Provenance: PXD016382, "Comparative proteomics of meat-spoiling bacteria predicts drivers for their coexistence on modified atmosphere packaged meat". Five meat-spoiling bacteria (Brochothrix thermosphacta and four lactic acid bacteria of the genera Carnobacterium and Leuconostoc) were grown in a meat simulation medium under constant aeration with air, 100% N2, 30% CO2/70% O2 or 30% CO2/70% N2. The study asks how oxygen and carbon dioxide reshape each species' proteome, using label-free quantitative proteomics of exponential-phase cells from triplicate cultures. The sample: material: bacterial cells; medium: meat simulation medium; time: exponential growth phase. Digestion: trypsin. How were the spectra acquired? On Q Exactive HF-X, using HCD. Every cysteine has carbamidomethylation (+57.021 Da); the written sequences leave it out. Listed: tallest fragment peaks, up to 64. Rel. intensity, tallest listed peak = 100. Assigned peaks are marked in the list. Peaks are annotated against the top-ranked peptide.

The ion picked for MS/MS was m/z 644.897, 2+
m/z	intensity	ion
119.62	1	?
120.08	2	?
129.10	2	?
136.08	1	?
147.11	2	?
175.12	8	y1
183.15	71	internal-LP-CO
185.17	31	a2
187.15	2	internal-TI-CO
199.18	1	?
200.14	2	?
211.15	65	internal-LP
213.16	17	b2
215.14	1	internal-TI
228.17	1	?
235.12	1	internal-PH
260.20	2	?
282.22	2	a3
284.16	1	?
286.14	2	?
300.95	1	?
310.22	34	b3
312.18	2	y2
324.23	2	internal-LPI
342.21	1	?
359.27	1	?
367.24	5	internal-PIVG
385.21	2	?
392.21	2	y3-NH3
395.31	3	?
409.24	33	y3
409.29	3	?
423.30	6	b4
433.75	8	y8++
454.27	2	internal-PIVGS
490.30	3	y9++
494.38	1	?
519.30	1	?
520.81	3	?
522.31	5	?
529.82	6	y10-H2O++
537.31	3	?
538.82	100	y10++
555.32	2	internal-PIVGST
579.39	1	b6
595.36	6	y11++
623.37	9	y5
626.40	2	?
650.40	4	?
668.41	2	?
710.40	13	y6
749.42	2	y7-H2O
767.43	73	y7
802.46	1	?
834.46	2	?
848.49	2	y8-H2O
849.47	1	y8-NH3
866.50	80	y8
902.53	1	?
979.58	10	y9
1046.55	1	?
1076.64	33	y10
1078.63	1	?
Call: VLPIVGSTIPHR
Confidence: 99%
Alternative assignments: none found
Chemical formula: C59H101N17O15
Calculated monoisotopic mass: 1287.7663 Da
Share of listed intensity explained: 91%
Observed mass: 1287.779 Da
Termini: one end was not made by the enzyme
Order taken from the database: T8-I9